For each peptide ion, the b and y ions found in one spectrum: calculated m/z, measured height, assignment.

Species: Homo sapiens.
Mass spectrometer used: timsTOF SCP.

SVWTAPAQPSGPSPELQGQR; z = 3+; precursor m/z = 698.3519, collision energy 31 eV
534.775   100 (y10++)
642.325   88 (b6)
730.384   73 (y6)
457.738   72 (y8++)
713.362   64 (b7)
1025.505   59 (b10)
827.437   57 (y7)
1068.543   41 (y10)

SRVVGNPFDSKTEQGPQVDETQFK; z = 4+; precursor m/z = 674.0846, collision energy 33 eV
613.342   100 (b6)
429.235   79 (b8++)
433.716   75 (y7++)
499.299   69 (b5)
294.181   67 (y2)
994.484   61 (y8)
709.357   59 (b13++)
523.287   58 (y4)
767.357   58 (y6)
801.897   55 (b15++)
857.463   51 (b8)
355.701   50 (b7++)
773.386   47 (b14++)
850.424   42 (b16++)
918.934   40 (y16++)
914.453   39 (b17++)
546.272   38 (y9++)
1200.575   33 (b22++)
861.421   32 (y15++)
442.277   30 (b4)
1276.617   24 (y11)
866.425   23 (y7)
1021.500   17 (b19++)
1040.995   5 (y18++)

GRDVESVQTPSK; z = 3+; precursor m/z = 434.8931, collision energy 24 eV
644.300   100 (b6)
560.304   73 (y5)
578.783   72 (b11++)
331.198   71 (y3)
557.268   71 (b5)
329.157   41 (b3)
428.225   40 (b4)
432.245   35 (y4)
743.368   32 (b7)
746.404   31 (y7)
234.145   28 (y2)
659.372   28 (y6)

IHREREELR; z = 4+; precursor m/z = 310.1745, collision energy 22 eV
416.220   100 (y6++)
288.203   74 (y2)
692.395   60 (b5)
546.288   40 (y4)
417.246   38 (y3)

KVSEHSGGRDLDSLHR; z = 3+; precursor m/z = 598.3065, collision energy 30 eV
641.313   100 (b12++)
783.374   86 (y14++)
725.358   80 (b7)
739.858   78 (y13++)
469.744   59 (b9++)
832.909   54 (y15++)
675.337   51 (y12++)
740.405   37 (y6)
512.294   27 (y4)
855.432   26 (y7)

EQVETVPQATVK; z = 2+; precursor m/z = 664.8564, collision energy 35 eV
643.377   100 (y6)
972.536   46 (y9)
258.108   41 (b2)
1071.604   41 (y10)
357.177   35 (b3)
587.267   33 (b5)
686.336   32 (b6)
486.219   31 (b4)
347.229   28 (y3)
843.493   28 (y8)
418.266   26 (y4)
742.446   25 (y7)
546.325   21 (y5)

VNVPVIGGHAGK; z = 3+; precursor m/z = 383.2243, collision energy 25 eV
418.243   100 (y9++)
275.171   76 (y3)
835.478   69 (y9)
639.357   61 (y7)
738.426   56 (y8)
526.273   47 (y6)
412.230   46 (y4)
469.252   28 (y5)

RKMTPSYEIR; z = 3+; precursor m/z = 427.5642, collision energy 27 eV
667.341   100 (y5)
580.309   95 (y4)
351.192   52 (b6++)
417.246   47 (y3)
307.676   41 (b5++)
382.701   39 (y6++)
288.203   38 (y2)
416.244   33 (b3)
701.376   31 (b6)
764.394   31 (y6)
996.482   28 (y8)
517.292   24 (b4)
497.245   20 (b8++)
865.441   20 (y7)
285.203   18 (b2)

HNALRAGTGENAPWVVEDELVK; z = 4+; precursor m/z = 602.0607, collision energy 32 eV
561.276   100 (b11++)
607.327   68 (y10++)
596.794   64 (b12++)
831.446   62 (y7)
1116.594   62 (y9)
359.265   55 (y3)
1007.502   54 (b10)
930.514   50 (y8)
1121.545   38 (b11)

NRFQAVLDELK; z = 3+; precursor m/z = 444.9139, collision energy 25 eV
617.350   100 (y5)
617.315   88 (b5)
716.384   59 (b6)
546.278   55 (b4)
716.419   46 (y6)
418.220   42 (b3)
504.266   27 (y4)
787.456   22 (y7)

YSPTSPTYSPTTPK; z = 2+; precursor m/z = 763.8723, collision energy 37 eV
449.203   100 (b4)
446.261   82 (y4)
244.166   81 (y2)
1078.542   76 (y10)
991.509   74 (y9)
793.409   69 (y7)
543.314   62 (y5)
630.346   56 (y6)
251.103   54 (b2)
536.235   52 (b5)
1276.642   47 (y12)
894.457   44 (y8)
1179.589   42 (y11)